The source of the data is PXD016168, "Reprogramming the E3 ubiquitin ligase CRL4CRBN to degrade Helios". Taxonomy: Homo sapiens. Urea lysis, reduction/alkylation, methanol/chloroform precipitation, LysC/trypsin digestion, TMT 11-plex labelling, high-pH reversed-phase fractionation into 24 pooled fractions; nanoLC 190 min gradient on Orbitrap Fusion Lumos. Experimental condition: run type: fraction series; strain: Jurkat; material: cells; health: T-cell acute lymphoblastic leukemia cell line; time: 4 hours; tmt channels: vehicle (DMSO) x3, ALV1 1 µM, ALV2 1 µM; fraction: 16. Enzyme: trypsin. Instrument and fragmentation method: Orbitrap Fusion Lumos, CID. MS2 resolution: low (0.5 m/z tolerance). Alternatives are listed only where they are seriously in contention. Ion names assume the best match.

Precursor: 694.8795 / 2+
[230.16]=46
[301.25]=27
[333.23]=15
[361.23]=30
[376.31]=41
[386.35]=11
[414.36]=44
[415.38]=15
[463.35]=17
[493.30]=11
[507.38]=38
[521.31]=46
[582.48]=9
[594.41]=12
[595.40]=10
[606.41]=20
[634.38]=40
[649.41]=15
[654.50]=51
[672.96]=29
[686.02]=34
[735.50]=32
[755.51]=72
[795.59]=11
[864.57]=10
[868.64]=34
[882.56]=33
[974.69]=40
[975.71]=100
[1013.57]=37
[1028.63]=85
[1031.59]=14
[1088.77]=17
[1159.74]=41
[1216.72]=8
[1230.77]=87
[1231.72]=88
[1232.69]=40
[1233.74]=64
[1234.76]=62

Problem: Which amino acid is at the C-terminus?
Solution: Lysine, symbol K.

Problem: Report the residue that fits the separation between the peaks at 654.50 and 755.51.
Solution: Gap: 101.01 | Match: threonine (T) | Residue mass: 101.05

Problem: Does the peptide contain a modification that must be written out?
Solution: Yes, the following: a TMT 6/10/11-plex tag on the N-terminus, carbamidomethylation on C2 and a TMT 6/10/11-plex tag on K7.

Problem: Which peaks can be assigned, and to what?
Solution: 333.23: a1; 361.23: b1; 376.31: y1; 493.30: a2; 507.38: y2; 521.31: b2; 606.41: a3; 634.38: b3; 654.50: y3; 686.02: precursor-H2O^2; 735.50: b4; 755.51: y4; 864.57: b5-H2O; 868.64: y5; 882.56: b5; 1013.57: b6; 1028.63: y6

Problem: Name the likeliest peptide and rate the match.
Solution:
1. [TMT6plex]-MC[Carbamidomethyl]LTFMK[TMT6plex] 99%

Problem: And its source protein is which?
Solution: Midasin (MDN1, Q9NU22), residues 4067 to 4073.

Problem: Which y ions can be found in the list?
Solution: y1, y2, y3, y4, y5 and y6.

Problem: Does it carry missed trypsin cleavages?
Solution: No site was missed.